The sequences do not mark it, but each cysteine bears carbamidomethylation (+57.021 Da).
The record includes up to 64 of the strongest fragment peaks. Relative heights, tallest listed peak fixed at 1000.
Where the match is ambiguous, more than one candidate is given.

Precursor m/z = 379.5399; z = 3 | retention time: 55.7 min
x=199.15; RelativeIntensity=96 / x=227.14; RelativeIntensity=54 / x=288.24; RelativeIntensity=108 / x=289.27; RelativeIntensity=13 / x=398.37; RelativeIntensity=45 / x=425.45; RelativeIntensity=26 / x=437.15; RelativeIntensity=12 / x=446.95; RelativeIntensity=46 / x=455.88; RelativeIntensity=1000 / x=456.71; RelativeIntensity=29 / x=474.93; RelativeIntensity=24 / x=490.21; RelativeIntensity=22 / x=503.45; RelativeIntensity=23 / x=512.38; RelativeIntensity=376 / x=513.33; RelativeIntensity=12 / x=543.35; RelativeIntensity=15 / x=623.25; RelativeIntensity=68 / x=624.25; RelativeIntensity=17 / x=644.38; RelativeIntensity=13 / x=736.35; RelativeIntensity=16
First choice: ILDAPHSDLR (99%)
Modifications: none | Chemical formula: C49H81N15O16 | Precursor mass error: -0.6 ppm | Backbone bonds with an ion: 5 of 9 | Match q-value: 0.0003 | Taxon: Bdellovibrio bacteriovorus | Measured neutral mass: 1135.598 Da | Order taken from the database: A4-H6, S7-D8, L9-R10
Marked peaks: 288.24 y2 | 490.21 y4 | 398.37 y7++ | 455.88 y8++ | 512.38 y9++ | 227.14 b2 | 425.45 b8++ | 503.45 y9-H2O++ | 199.15 a2

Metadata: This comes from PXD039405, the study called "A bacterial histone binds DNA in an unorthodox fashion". Sample details: organism: Bdellovibrio bacteriovorus; material: cells; extract: sucrose gradient top fraction (soluble cytosolic proteins); method: LTQ Orbitrap Velos, CID, 120 min stepped gradient. The sample was digested using trypsin. How were the ions fragmented? By CID. Expect fragment mass errors of up to 0.5 m/z.